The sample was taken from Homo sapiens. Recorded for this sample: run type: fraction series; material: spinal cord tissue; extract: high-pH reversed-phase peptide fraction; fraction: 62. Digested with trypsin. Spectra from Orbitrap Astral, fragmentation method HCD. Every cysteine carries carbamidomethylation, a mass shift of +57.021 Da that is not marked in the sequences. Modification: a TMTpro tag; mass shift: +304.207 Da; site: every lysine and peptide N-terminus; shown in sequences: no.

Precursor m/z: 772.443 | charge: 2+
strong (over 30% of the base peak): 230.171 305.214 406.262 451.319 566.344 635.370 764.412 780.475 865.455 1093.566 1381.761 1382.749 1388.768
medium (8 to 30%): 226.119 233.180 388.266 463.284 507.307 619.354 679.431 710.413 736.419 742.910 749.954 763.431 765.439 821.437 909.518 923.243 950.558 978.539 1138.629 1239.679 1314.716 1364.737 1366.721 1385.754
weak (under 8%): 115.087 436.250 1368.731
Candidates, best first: {"TTQETIDK": "very strong"}
Modifications: only the fixed ones
Molecular formula: C54[13C]14H116N12[15N]4O23
Calculated monoisotopic mass: 1542.8750 Da
Matched intensity: 58%
Source protein: Adipogenesis regulatory factor (ADIRF, Q15847)
Protein positions: 49-56
Species: Homo sapiens
Neutral mass: 1542.871 Da
Residues the ladder does not order: none
Ion assignments: 305.21 whole tag, 406.26 b1+, 451.32 y1+, 507.31 b2+, 566.34 y2+, 635.37 b3+, 679.43 y3+, 736.42 a4+, 763.43 parent-H2O++, 764.41 b4+, 780.48 y4+, 865.46 b5+, 909.52 y5+, 978.54 b6+, 1093.57 b7+, 1138.63 y7+